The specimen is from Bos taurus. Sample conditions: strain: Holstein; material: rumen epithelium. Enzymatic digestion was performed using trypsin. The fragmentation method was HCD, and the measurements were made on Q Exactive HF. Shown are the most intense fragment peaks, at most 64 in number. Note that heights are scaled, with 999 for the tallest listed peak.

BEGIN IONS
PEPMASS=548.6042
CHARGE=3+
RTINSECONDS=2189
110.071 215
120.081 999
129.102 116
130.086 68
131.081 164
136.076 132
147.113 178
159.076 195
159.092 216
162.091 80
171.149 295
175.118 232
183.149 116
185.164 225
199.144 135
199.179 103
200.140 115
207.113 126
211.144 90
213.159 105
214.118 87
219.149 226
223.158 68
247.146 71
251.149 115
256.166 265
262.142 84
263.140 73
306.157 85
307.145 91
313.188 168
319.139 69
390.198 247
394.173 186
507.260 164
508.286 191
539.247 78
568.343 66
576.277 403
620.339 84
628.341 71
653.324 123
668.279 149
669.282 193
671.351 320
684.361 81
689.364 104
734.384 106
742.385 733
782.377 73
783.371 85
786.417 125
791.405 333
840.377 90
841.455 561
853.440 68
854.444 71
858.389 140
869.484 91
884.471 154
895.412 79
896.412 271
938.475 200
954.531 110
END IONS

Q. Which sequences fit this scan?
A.
* FVIHC[+57.0215]NSPIWGADK, probability 99%

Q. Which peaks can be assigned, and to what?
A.
H immonium	110.071
F immonium	120.081
y1-H2O+	129.102
y1-NH3+	130.086
y1+	147.113
W immonium	159.092
a2+	219.149
b2+	247.146
y2+	262.142
y4+	390.198
y5+	576.277
y6-H2O+	671.351
y6+	689.364
y7+	786.417
b7-H2O+	840.377
b7+	858.389